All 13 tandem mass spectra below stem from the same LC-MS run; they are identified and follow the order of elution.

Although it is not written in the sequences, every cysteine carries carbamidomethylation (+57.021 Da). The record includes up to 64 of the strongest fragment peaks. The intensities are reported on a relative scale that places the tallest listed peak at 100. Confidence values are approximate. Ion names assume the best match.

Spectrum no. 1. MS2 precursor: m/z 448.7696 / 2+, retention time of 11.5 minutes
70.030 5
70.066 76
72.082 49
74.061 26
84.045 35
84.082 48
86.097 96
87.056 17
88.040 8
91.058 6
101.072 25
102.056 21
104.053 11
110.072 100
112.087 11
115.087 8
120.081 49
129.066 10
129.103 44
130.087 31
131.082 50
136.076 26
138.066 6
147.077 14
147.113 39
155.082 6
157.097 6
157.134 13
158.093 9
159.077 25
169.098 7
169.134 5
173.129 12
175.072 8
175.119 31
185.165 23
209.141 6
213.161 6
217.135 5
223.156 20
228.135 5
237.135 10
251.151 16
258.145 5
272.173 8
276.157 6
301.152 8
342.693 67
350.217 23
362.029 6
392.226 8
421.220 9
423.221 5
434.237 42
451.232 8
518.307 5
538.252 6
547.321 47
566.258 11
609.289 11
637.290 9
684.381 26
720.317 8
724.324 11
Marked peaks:
* 110.072 = immonium H
* 86.097 = immonium L/I
* 342.693 = y6 2+
* 72.082 = immonium V
* 547.321 = y5
* 434.237 = y4
* 175.119 = y1
* 684.381 = y6
* 74.061 = immonium T
* 185.165 = a2
* 350.217 = b3
* 112.087 = immonium R-NH3
* 158.093 = y1-NH3
* 392.226 = y7 2+
* 213.161 = b2
Likeliest peptide: IVHITSAR
Certainty: near certain, 98%

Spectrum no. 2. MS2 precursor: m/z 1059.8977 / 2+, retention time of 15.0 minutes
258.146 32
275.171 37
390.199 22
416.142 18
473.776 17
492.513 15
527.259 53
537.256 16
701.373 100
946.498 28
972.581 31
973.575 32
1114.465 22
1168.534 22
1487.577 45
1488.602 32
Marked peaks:
* 527.259 = y4
* 1487.577 = y12
* 275.171 = y2
* 258.146 = y2-NH3
* 390.199 = y3
* 1114.465 = y9
* 416.142 = b4
Likeliest peptide: ADNDSEDEEEDDVEHDQK
Certainty: very likely, 90%

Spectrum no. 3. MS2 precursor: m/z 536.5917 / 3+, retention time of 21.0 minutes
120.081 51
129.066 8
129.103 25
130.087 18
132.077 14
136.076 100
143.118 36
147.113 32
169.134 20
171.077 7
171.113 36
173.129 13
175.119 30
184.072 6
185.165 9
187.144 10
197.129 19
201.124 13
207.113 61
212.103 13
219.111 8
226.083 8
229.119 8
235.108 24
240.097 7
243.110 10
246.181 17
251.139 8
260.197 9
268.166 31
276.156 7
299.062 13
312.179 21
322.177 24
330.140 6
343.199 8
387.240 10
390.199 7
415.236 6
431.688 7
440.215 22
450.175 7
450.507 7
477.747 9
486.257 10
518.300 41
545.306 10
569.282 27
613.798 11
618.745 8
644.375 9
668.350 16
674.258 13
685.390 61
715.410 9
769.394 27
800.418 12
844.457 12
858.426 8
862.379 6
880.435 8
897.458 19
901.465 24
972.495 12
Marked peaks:
* 136.076 = immonium Y
* 207.113 = a2
* 120.081 = immonium F
* 175.119 = y1
* 769.394 = y6
* 569.282 = y4
* 235.108 = b2
* 312.179 = y2
* 897.458 = y7
* 668.350 = y5
* 613.798 = y11 2+
* 243.110 = internal GGQ
* 880.435 = y7-NH3
* 330.140 = internal SGGQ
Likeliest peptide: YAFSGGQQTVQEHR
Certainty: near certain, 99%

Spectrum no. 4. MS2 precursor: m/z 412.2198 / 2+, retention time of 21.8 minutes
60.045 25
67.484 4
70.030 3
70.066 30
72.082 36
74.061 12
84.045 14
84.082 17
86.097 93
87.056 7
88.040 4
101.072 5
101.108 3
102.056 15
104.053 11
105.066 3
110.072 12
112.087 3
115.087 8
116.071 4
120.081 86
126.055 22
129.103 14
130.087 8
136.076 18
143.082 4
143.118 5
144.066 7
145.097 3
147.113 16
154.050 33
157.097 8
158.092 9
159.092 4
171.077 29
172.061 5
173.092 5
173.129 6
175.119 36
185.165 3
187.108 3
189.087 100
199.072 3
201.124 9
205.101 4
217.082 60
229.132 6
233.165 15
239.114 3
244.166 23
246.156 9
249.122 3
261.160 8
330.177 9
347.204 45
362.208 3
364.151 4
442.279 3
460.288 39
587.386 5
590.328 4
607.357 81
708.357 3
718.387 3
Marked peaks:
* 189.087 = a2
* 86.097 = immonium L/I
* 120.081 = immonium F
* 607.357 = y5
* 217.082 = b2
* 347.204 = y3
* 460.288 = y4
* 175.119 = y1
* 60.045 = a1
* 102.056 = immonium E
* 233.165 = internal FL-CO
* 84.045 = immonium E-H2O
* 74.061 = immonium T
* 246.156 = y2
* 158.092 = y1-NH3
* 330.177 = y3-NH3
* 261.160 = internal FL
* 229.132 = y2-NH3
* 173.092 = internal TA
* 364.151 = b3
* 590.328 = y5-NH3
* 145.097 = internal TA-CO
* 112.087 = immonium R-NH3
* 442.279 = y4-H2O
* 199.072 = b2-H2O
* 718.387 = y6-H2O
* 362.208 = internal FLT
Likeliest peptide: SEFLTAR
Certainty: near certain, 99%

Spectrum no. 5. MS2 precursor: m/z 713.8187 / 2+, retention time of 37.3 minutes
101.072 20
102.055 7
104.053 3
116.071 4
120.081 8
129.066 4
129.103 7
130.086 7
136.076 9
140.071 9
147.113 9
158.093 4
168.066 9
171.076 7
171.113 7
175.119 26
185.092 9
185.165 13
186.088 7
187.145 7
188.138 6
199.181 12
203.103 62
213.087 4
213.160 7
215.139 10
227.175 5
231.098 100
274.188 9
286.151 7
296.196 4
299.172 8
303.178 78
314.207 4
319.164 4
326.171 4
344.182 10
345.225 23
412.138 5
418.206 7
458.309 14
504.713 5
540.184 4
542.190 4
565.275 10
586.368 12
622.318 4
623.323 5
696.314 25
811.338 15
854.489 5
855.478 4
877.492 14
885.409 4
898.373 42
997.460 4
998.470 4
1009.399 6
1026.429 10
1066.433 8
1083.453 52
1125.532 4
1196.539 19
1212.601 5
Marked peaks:
* 231.098 = b2
* 303.178 = y2
* 203.103 = a2
* 1083.453 = y9
* 898.373 = y7
* 175.119 = y1
* 696.314 = y5
* 101.072 = immonium Q
* 1196.539 = y10
* 811.338 = y6
* 1026.429 = y8
* 565.275 = y4
* 344.182 = b3
* 1066.433 = y9-NH3
* 299.172 = internal LGQ
* 120.081 = immonium F
* 102.055 = immonium E
* 171.113 = internal LG
* 418.206 = y3
* 286.151 = y2-NH3
* 186.088 = internal GQ
* 1009.399 = y8-NH3
* 504.713 = y8-H2O 2+
* 326.171 = b3-H2O
* 213.087 = b2-H2O
* 158.093 = y1-NH3
* 104.053 = immonium M
Likeliest peptide: TELGQSDMFDQR
Certainty: near certain, 99%

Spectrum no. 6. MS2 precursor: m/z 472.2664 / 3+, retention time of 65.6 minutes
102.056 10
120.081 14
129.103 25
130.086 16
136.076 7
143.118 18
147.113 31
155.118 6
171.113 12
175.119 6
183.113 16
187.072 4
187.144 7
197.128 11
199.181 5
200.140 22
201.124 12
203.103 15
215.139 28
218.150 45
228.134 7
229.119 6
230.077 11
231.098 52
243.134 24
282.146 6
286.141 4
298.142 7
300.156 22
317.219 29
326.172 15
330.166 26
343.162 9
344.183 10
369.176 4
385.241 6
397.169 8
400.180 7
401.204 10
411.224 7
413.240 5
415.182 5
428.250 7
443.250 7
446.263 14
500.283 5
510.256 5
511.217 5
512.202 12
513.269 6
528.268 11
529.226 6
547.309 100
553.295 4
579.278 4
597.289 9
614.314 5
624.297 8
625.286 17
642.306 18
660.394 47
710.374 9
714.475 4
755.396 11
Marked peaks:
* 547.309 = y5
* 231.098 = internal TE
* 660.394 = y6
* 218.150 = y2
* 147.113 = y1
* 317.219 = y3
* 215.139 = a2
* 330.166 = internal TEV
* 129.103 = y1-H2O
* 243.134 = b2
* 200.140 = y2-H2O
* 300.156 = b3
* 143.118 = internal GL-CO
* 642.306 = b6
* 625.286 = b6-NH3
* 130.086 = y1-NH3
* 326.172 = internal ITE-H2O
* 203.103 = internal TE-CO
* 446.263 = y4
* 201.124 = y2-NH3
* 171.113 = internal GL
* 528.268 = b5
* 230.077 = internal DN
* 755.396 = b7
* 401.204 = internal TEVA
* 344.183 = internal ITE
* 102.056 = immonium E
* 343.162 = internal LDN
* 624.297 = b6-H2O
* 228.134 = internal NL
* 400.180 = internal GLDN
* 428.250 = y4-H2O
* 443.250 = internal ITEV
* 229.119 = internal LD
* 282.146 = b3-H2O
* 413.240 = b4
* 614.314 = a6
* 415.182 = internal EGLD
* 510.256 = b5-H2O
* 187.072 = internal EG
* 286.141 = internal GLD
Likeliest peptide: IEGLDNLITEVAK
Certainty: near certain, 99%

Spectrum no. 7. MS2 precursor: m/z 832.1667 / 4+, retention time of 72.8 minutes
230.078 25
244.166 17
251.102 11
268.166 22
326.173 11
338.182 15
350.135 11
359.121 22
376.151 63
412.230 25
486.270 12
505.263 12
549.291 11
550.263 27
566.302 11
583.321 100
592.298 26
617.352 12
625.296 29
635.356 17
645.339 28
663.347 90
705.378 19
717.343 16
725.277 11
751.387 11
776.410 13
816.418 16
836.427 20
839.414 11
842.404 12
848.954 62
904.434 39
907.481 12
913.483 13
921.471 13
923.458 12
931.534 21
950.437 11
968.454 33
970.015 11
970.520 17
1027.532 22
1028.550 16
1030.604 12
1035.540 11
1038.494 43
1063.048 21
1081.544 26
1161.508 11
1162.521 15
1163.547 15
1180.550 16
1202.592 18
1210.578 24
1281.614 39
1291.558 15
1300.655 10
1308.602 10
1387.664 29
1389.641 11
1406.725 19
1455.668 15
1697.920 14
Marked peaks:
* 663.347 = b6
* 376.151 = internal PYD
* 848.954 = y14 2+
* 1038.494 = b9
* 904.434 = y7-NH3
* 645.339 = b6-H2O
* 550.263 = b5
* 412.230 = y3
* 1027.532 = y17 2+
* 1063.048 = y18 2+
* 970.520 = y16 2+ M+1
* 635.356 = a6
* 338.182 = b3
* 913.483 = y15 2+
* 921.471 = y7
* 923.458 = b8
* 566.302 = y14 3+
* 549.291 = y4
* 350.135 = internal DYA
* 326.173 = internal LPD
* 725.277 = internal PYDYAD
* 970.015 = y16 2+
* 1300.655 = y10
Likeliest peptide: HSLPDLPYDYADLEPVISHEIMQLHHQK
Certainty: near certain, 99%

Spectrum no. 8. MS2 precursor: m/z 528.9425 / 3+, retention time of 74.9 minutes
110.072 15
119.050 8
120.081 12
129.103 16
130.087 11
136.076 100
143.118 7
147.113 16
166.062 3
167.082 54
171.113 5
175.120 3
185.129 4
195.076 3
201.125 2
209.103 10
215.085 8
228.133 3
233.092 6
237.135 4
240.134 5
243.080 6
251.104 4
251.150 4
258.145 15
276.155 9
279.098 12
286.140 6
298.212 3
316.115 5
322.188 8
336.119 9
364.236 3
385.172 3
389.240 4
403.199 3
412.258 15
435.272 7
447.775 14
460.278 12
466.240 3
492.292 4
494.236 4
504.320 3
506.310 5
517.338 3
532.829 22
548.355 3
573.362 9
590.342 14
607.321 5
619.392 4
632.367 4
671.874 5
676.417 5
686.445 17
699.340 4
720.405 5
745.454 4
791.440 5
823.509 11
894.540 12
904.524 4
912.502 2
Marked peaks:
* 136.076 = immonium Y
* 532.829 = y10 2+
* 686.445 = y6
* 147.113 = y1
* 129.103 = y1-H2O
* 110.072 = immonium H
* 258.145 = y2-H2O
* 412.258 = y7 2+
* 590.342 = y11 2+
* 447.775 = y8 2+
* 894.540 = y8
* 460.278 = y4
* 279.098 = internal YD
* 130.087 = y1-NH3
* 823.509 = y7
* 209.103 = internal AH
* 573.362 = y5
* 336.119 = internal YDG
* 276.155 = y2
* 322.188 = internal IAH
* 215.085 = a2
* 143.118 = internal GI-CO
* 435.272 = internal IAHL
* 286.140 = internal DGI
* 243.080 = b2
* 171.113 = internal GI
* 671.874 = y12 2+
* 389.240 = y3
* 251.150 = internal HL
* 185.129 = internal IA
* 251.104 = internal YD-CO
* 298.212 = internal LIA
* 364.236 = internal HLI
* 504.320 = y9 2+
Likeliest peptide: [Gln->pyro-Glu]-QMYDGIAHLIALEK
Certainty: near certain, 99%

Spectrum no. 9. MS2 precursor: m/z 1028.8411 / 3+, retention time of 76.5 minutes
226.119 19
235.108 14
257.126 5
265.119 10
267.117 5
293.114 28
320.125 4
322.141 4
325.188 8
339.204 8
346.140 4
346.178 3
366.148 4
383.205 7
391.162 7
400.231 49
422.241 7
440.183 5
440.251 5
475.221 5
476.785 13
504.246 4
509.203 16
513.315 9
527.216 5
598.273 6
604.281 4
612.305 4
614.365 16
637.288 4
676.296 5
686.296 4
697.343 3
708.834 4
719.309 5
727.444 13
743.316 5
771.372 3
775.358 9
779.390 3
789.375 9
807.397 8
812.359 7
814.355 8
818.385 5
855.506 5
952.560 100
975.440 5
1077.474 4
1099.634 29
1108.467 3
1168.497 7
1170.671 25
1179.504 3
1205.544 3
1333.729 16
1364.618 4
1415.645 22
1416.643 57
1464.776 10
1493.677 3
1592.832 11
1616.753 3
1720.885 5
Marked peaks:
* 952.560 = y8
* 400.231 = y3
* 1099.634 = y9
* 1170.671 = y10
* 226.119 = internal PQ
* 1333.729 = y11
* 614.365 = y5
* 235.108 = b2
* 476.785 = y8 2+
* 727.444 = y6
* 1592.832 = y14
* 1464.776 = y12
* 789.375 = b8-H2O
* 513.315 = y4
* 339.204 = internal PQI
* 807.397 = b8
* 325.188 = internal PVQ
* 383.205 = y3-NH3
* 391.162 = b4-H2O
* 1168.497 = b11
* 855.506 = y7
* 440.251 = internal PQIT
* 1720.885 = y15
* 257.126 = internal QGA
* 676.296 = b7-H2O
* 504.246 = b5-H2O
* 366.148 = internal AMY
* 1364.618 = b13
* 637.288 = b6
* 322.141 = b3
* 779.390 = a8
Likeliest peptide: AYSSIDGISCNPVQGAMYAFPQITIPQR
Certainty: near certain, 99%
Probably mixed in: YEFSIPLEEEVDYMYK (2+, m/z 1027.97): b2 293.114, b3 440.183, b4 527.216, y4 604.281, y5 719.309, y11 1415.645

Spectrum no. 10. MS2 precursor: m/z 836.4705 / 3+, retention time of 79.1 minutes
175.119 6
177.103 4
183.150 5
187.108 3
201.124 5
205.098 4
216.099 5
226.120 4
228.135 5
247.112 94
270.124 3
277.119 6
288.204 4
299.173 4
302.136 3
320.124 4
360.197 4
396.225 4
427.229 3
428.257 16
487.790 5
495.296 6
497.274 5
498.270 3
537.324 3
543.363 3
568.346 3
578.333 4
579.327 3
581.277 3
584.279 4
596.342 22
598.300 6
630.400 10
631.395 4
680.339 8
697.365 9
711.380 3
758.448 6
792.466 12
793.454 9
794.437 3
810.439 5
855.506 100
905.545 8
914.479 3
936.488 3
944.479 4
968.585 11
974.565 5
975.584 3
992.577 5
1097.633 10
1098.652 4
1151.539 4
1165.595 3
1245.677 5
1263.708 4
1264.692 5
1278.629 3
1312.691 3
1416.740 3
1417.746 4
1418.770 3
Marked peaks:
* 855.506 = y8
* 596.342 = b6
* 428.257 = y8 2+
* 792.466 = b8
* 968.585 = y9
* 630.400 = y6
* 1097.633 = y10
* 905.545 = b9
* 758.448 = y7
* 277.119 = internal FE
* 495.296 = internal PLGQV
* 175.119 = y1
* 497.274 = b5
* 974.565 = b10-H2O
* 216.099 = internal QS
* 1245.677 = b13-H2O
* 201.124 = internal LS
* 992.577 = b10
* 228.135 = internal QV
* 299.173 = internal LGQ
* 320.124 = internal DGF
* 226.120 = internal PQ
* 1417.746 = y13 M+1
* 1263.708 = b13
* 578.333 = b6-H2O
* 396.225 = internal PLGQ
* 205.098 = internal GF
* 177.103 = internal GF-CO
* 288.204 = y2
* 1416.740 = y13
* 568.346 = a6
* 543.363 = y5
* 302.136 = internal SVD
* 187.108 = internal SV
Likeliest peptide: TPLGQVPVLSVDGFEIPQSAAIIR
Certainty: near certain, 99%

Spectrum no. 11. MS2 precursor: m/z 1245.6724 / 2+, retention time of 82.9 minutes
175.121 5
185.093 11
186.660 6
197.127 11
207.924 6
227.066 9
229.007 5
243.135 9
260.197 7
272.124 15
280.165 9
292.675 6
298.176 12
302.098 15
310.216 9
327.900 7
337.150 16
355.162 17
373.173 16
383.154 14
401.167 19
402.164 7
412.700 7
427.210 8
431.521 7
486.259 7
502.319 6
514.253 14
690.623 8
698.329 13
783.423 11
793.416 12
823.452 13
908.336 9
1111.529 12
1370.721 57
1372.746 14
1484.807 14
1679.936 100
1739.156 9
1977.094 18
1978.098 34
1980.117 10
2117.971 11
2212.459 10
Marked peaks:
* 1679.936 = y15
* 1370.721 = y12
* 1978.098 = y18 M+1
* 401.167 = b4
* 1977.094 = y18
* 373.173 = a4
* 272.124 = internal DGV
* 302.098 = b3
* 383.154 = b4-H2O
* 514.253 = b5
* 823.452 = y7
* 698.329 = b7
* 793.416 = b8-H2O
* 298.176 = internal LPS
* 783.423 = y14-NH3 2+
* 197.127 = internal PV
* 185.093 = internal PS
* 280.165 = internal LPS-H2O
* 243.135 = internal EI
* 227.066 = b2-H2O
* 260.197 = y2
* 486.259 = a5
* 502.319 = y4
Likeliest peptide: EDGVLPSIPVLPVSYTTGYEILK
Certainty: very likely, 90%

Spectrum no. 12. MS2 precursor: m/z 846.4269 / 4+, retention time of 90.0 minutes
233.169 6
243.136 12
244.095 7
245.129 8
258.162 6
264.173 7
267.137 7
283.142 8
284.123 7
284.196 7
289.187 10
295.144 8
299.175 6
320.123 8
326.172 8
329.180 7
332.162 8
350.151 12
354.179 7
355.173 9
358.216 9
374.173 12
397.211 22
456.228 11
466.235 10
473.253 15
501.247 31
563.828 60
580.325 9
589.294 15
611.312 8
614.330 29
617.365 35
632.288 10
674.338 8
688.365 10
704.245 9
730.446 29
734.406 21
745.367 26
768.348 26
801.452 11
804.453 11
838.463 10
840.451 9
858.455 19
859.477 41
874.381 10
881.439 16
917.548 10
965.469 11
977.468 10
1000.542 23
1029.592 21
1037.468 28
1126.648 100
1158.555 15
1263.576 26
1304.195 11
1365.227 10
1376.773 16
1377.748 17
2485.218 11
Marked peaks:
* 1126.648 = y11
* 563.828 = y11 2+
* 617.365 = y6
* 501.247 = b6
* 730.446 = y7
* 614.330 = b7
* 745.367 = b8
* 397.211 = internal PGLE
* 1029.592 = y10
* 858.455 = b9
* 473.253 = a6
* 1158.555 = b13
* 350.151 = internal YW
* 243.136 = internal LE
* 289.187 = y3
* 358.216 = internal LML
* 840.451 = b9-H2O
* 283.142 = b4
* 354.179 = b5
* 244.095 = internal GGE
* 284.123 = internal EGP
* 329.180 = internal ITN
Likeliest peptide: AGGPAFLMLGGEGPESSYWVSYPGLEITNLAAK
Certainty: very likely, 90%

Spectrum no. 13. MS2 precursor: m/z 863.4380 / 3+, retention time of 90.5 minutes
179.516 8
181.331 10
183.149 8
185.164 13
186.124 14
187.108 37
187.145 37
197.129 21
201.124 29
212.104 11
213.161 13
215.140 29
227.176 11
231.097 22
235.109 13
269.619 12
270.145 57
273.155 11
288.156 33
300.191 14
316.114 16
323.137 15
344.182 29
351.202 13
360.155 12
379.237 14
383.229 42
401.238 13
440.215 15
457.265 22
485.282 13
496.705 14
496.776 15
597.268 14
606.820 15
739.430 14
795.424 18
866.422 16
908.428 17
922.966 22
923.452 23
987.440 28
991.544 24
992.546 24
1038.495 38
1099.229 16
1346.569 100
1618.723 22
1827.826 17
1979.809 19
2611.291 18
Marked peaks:
* 1346.569 = y11
* 270.145 = b3-H2O
* 383.229 = b4-H2O
* 187.108 = b2
* 288.156 = b3
* 344.182 = internal ITE
* 987.440 = y8
* 922.966 = y16 2+
* 1618.723 = y14
* 457.265 = internal LITE
* 1827.826 = y16-NH3
* 866.422 = y15 2+
* 597.268 = y5
* 351.202 = y3
* 401.238 = b4
* 360.155 = internal PFD
* 273.155 = internal SGK
Likeliest peptide: SVTLITELISGKPFDFQDMDGFK
Certainty: very likely, 90%

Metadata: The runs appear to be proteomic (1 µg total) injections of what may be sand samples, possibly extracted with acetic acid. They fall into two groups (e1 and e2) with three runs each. Proteolysis: trypsin. The experiment used HCD for fragmentation.